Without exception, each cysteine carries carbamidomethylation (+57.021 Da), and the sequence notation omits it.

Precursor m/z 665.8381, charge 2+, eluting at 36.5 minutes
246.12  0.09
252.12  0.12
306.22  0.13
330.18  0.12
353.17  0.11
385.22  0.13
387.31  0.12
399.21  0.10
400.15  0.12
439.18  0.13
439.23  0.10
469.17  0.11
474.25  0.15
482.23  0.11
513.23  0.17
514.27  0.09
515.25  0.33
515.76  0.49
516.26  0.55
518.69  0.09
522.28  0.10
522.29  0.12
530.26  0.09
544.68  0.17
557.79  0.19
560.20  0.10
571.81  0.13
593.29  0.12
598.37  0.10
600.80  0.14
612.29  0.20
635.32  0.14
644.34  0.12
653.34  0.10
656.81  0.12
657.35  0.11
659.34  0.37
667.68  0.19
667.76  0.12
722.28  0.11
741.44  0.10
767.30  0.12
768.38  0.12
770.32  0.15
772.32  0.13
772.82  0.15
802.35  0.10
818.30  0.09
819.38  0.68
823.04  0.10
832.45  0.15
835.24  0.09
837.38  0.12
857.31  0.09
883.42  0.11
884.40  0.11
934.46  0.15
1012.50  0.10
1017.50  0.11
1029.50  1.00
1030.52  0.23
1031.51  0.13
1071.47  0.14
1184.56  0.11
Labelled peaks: 522.29 = y4, 659.34 = y5 +H, 330.18 = y5++, 819.38 = y6 +C, 1029.50 = y8 +PI, 515.25 = y8++, 571.81 = y9++ +L, 1071.47 = b9, 1184.56 = b10 +L, 802.35 = y6-NH3, 1012.50 = y8-NH3, 770.32 = int. PICHFD
Ranking:
1) STLPICHFDLK: 99%
Calculated mass: 1329.6751 Da
Error: -10.1 ppm
Explained intensity: 32%
Cleavages seen: 7 of 10
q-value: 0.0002

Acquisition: Sample details: organism: Macaca fascicularis; material: sperm. Protein digestion was performed with trypsin. The experiment used timsTOF Pro as its mass spectrometer.